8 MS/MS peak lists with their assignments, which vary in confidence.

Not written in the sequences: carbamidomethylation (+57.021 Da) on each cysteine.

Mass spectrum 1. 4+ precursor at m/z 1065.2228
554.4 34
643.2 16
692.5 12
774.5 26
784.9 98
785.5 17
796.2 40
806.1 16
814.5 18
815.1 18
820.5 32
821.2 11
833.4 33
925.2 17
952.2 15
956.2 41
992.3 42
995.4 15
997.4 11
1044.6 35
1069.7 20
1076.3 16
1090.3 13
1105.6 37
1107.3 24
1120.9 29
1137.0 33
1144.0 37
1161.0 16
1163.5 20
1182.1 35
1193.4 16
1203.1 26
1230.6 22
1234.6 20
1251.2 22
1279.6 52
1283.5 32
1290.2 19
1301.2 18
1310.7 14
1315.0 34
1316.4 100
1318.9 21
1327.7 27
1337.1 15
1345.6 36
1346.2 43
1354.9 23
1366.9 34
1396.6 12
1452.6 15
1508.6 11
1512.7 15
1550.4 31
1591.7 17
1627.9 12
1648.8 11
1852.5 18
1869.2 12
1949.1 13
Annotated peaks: 1316.4 -> y(24)(2+), 784.9 -> y(14)(2+), 1105.6 -> y(21)-H3PO4(2+), 1345.6 -> b(25)(2+), 1366.9 -> y(25)(2+), 820.5 -> y(15)(2+), 1327.7 -> b(13)-H3PO4, 1203.1 -> y(22)(2+) or b(22)(2+), 1301.2 -> b(24)-H2O(2+), 925.2 -> b(8)-H2O, 1193.4 -> y(11), 643.2 -> b(5), 1452.6 -> y(27)(2+), 1090.3 -> y(20)(2+), 1627.9 -> b(15), 1508.6 -> b(14)-H2O
Rank 1: S[Phospho]M[Oxidation]SLQVSNPADQATTPEPEPEVDVAPT[Phospho]PTIAEVDAAFEK
Posterior probability: 25%
Close rivals: SM[Oxidation]S[Phospho]LQVSNPADQATTPEPEPEVDVAPT[Phospho]PTIAEVDAAFEK (25%); SM[Oxidation]S[Phospho]LQVSNPADQATTPEPEPEVDVAPTPT[Phospho]IAEVDAAFEK (15%); S[Phospho]M[Oxidation]SLQVSNPADQATTPEPEPEVDVAPTPT[Phospho]IAEVDAAFEK (10%); none of these (25%)
Same sequence; the site is what is uncertain.

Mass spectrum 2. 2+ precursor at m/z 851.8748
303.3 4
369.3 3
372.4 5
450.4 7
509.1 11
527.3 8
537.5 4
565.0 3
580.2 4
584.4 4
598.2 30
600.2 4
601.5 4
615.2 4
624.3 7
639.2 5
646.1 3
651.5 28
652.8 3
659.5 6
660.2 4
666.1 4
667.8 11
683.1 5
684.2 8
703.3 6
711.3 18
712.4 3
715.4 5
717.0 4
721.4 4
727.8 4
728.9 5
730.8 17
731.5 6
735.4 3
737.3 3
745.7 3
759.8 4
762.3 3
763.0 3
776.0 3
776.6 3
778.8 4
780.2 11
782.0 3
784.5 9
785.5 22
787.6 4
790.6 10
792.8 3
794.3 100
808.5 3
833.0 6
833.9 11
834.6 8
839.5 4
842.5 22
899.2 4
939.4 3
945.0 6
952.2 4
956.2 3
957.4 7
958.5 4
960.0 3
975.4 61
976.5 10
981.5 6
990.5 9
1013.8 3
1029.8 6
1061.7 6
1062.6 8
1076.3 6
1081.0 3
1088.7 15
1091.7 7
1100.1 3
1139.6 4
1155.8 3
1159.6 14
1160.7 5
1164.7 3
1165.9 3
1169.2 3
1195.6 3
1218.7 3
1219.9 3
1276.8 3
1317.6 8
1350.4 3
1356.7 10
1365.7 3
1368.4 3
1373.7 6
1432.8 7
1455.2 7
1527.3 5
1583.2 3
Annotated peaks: 975.4 -> y(9), 598.2 -> b(7)-NH3, 842.5 -> precursor-H2O(2+), 711.3 -> y(7), 1088.7 -> y(10), 1159.6 -> y(11), 667.8 -> y(14)-H3PO4(2+), 976.5 -> y(9) M+1, 990.5 -> y(10)-H3PO4, 527.3 -> b(6)-NH3, 1317.6 -> y(13), 624.3 -> y(6), 957.4 -> y(9)-H2O, 450.4 -> y(4), 1373.7 -> b(15)-H3PO4, 981.5 -> b(11)-H3PO4, 1160.7 -> y(11) M+1, 537.5 -> y(5), 303.3 -> y(3), 615.2 -> b(7), 712.4 -> y(7) M+1, 808.5 -> y(8), 369.3 -> b(4)-NH3
Rank 1: QAADSAALS[Phospho]PSSSFAGR
Posterior probability: 80%
Close rivals: QAADSAALSPS[Phospho]SSFAGR (15%)
Same sequence; the site is what is uncertain.

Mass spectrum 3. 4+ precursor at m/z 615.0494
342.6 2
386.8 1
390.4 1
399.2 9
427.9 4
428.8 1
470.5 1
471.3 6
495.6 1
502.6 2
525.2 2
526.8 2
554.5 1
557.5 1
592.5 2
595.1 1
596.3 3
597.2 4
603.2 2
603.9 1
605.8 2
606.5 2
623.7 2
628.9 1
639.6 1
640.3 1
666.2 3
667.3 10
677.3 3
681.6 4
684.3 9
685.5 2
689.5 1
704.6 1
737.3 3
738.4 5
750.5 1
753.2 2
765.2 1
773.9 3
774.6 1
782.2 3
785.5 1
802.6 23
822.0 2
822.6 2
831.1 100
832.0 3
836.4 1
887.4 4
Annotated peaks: 831.1 -> y(15)(2+), 802.6 -> y(14)(2+), 667.3 -> b(8)-NH3, 684.3 -> b(8), 399.2 -> b(9)(2+), 471.3 -> b(5), 738.4 -> y(12)(2+), 887.4 -> y(16)(2+), 681.6 -> y(11)(2+), 773.9 -> y(13)(2+), 596.3 -> b(7)-NH3, 525.2 -> b(6)-NH3
Rank 1: LAANTAAALGGANPEQTLAKIS[Phospho]S[Phospho]K
Posterior probability: 45%
Close rivals: LAANTAAALGGANPEQT[Phospho]LAKISS[Phospho]K (20%); LAANTAAALGGANPEQT[Phospho]LAKIS[Phospho]SK (20%)
Same sequence; the site is what is uncertain.

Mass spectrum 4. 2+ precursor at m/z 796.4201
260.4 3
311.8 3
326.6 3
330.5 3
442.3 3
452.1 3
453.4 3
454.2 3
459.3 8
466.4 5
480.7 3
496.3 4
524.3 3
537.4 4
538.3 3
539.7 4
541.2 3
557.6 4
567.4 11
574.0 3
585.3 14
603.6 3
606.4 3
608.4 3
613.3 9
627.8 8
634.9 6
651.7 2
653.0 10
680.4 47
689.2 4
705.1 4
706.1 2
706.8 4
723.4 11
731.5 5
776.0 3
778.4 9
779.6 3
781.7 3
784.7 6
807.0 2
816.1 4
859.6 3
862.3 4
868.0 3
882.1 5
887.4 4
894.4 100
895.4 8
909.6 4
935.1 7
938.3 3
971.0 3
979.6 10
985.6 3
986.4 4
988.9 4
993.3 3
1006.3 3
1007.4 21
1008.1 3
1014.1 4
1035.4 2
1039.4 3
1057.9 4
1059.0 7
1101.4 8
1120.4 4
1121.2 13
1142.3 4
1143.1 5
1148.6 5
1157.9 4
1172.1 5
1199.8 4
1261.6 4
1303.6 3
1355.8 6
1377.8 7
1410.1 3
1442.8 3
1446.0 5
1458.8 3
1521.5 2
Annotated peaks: 894.4 -> y(8), 680.4 -> b(7)-H2O, 1007.4 -> y(9), 585.3 -> b(6), 567.4 -> b(6)-H2O, 979.6 -> b(10), 613.3 -> y(5), 895.4 -> y(8) M+1, 1377.8 -> y(13), 909.6 -> y(9)-H3PO4, 454.2 -> b(5)-H2O
Rank 1: TLDAALLPALS[Phospho]ADLK
Posterior probability: 99%

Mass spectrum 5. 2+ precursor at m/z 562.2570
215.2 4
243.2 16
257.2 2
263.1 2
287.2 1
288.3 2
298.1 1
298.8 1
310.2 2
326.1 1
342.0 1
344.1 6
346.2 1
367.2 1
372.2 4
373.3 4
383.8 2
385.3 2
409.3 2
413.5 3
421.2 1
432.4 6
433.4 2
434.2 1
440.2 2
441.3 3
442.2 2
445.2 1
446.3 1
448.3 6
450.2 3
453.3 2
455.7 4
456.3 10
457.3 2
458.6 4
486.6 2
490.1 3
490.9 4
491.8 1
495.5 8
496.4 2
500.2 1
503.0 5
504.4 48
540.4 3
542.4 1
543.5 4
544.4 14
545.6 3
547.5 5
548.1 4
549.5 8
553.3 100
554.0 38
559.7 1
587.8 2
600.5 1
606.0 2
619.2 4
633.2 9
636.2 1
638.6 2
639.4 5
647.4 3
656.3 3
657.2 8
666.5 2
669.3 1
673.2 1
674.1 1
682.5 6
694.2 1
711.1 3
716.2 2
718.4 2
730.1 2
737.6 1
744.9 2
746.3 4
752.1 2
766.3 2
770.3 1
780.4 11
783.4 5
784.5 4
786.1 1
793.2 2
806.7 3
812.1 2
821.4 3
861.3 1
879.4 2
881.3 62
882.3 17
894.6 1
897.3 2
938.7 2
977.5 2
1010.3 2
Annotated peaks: 553.3 -> precursor-H2O(2+), 881.3 -> y(7), 882.3 -> y(7) M+1, 243.2 -> b(2), 780.4 -> y(6), 633.2 -> y(5), 682.5 -> y(6)-H3PO4, 344.1 -> b(3), 783.4 -> y(7)-H3PO4, 548.1 -> b(5), 716.2 -> b(7)-H3PO4
Rank 1: LETFGS[Phospho]VYK
Posterior probability: 99%

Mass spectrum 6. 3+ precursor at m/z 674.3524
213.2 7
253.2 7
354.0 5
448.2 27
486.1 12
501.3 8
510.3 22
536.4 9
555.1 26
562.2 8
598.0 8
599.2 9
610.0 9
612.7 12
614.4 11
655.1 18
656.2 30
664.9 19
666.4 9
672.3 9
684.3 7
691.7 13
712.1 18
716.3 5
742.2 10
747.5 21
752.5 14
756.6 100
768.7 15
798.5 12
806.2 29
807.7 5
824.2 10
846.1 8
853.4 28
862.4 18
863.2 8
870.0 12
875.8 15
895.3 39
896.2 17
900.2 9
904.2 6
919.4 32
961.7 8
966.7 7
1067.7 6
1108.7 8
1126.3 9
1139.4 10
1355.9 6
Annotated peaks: 756.6 -> y(15)(2+), 895.3 -> y(9), 919.4 -> y(18)(2+), 806.2 -> y(16)(2+), 853.4 -> y(17)-H2O(2+), 448.2 -> y(9)(2+), 510.3 -> b(5), 747.5 -> y(15)-H2O(2+), 712.1 -> b(15)(2+), 862.4 -> y(17)(2+), 896.2 -> y(9) M+1, 768.7 -> b(16)(2+), 612.7 -> b(12)(2+), 870.0 -> y(18)-H3PO4(2+), 486.1 -> y(4), 599.2 -> y(5), 501.3 -> y(5)-H3PO4
Rank 1: ALILVPEFATAPGAALSS[Phospho]GR
Posterior probability: 55%
Close rivals: ALILVPEFATAPGAALS[Phospho]SGR (40%)
Same sequence; the site is what is uncertain.

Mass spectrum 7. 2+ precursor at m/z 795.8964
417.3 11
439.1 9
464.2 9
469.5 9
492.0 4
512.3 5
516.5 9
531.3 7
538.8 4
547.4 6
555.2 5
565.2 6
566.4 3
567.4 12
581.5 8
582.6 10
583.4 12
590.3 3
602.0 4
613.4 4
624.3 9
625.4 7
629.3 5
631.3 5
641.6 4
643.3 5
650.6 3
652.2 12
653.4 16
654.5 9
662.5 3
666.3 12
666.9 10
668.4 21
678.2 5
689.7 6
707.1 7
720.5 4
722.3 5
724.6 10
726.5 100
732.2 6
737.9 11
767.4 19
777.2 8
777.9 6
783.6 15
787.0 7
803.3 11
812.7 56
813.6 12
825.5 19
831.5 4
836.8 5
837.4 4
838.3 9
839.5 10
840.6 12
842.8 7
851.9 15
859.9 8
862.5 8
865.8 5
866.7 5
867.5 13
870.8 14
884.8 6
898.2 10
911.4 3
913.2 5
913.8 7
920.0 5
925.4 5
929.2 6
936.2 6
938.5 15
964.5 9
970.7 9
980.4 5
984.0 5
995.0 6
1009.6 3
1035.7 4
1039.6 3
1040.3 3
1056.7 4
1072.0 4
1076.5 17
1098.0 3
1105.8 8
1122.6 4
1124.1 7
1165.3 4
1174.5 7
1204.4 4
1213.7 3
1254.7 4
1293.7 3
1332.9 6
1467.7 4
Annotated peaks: 726.5 -> y(7), 668.4 -> b(7)-H3PO4, 767.4 -> b(8)-H3PO4, 825.5 -> y(8), 653.4 -> b(6), 938.5 -> y(9), 417.3 -> y(4), 516.5 -> y(5), 439.1 -> a(4), 654.5 -> b(6) M+1, 1009.6 -> y(10), 1213.7 -> b(12)-H2O
Rank 1: IS[Phospho]DADALVPLVGQGR
Posterior probability: 99%

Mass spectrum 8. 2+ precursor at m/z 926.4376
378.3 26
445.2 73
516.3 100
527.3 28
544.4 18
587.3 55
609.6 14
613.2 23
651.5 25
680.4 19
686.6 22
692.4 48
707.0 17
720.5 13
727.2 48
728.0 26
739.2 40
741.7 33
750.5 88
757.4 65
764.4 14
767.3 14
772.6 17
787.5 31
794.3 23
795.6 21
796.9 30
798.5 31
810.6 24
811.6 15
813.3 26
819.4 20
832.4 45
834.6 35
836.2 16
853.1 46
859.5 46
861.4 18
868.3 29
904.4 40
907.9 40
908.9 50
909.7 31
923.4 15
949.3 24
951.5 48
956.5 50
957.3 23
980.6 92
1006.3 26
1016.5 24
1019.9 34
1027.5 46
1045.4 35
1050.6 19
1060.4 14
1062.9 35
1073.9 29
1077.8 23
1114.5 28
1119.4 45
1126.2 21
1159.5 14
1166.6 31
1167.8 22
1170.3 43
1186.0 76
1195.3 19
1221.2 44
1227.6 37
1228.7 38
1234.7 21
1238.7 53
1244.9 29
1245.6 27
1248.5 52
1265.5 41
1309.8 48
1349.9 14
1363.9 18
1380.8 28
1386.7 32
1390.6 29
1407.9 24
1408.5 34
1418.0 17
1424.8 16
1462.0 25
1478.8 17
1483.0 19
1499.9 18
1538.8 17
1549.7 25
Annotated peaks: 516.3 -> y(5), 750.5 -> y(17)(2+), 445.2 -> y(4), 757.4 -> y(8), 587.3 -> y(6), 956.5 -> y(10), 1027.5 -> y(11), 1265.5 -> b(14), 1227.6 -> y(13), 1166.6 -> b(13), 1390.6 -> b(16)-NH3, 527.3 -> b(7)-H3PO4, 1006.3 -> b(11)-H2O, 1549.7 -> b(18), 1167.8 -> b(13) M+1, 1499.9 -> y(17), 1424.8 -> y(16)-H2O
Rank 1: NAS[Phospho]GGSASLAQAAVAAAAQR
Posterior probability: 75%
Close rivals: NASGGS[Phospho]ASLAQAAVAAAAQR (15%)
Same sequence; the site is what is uncertain.

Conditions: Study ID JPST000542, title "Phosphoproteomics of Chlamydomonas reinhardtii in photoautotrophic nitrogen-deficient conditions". The sample: organism: Chlamydomonas reinhardtii; material: cells; genotype: tar1-1 mutant; medium: photoautotrophic, nitrogen-deficient, air with 5% CO2. Enzyme: trypsin. These spectra were measured on LTQ Orbitrap. Fragment tolerance: 0.5 m/z.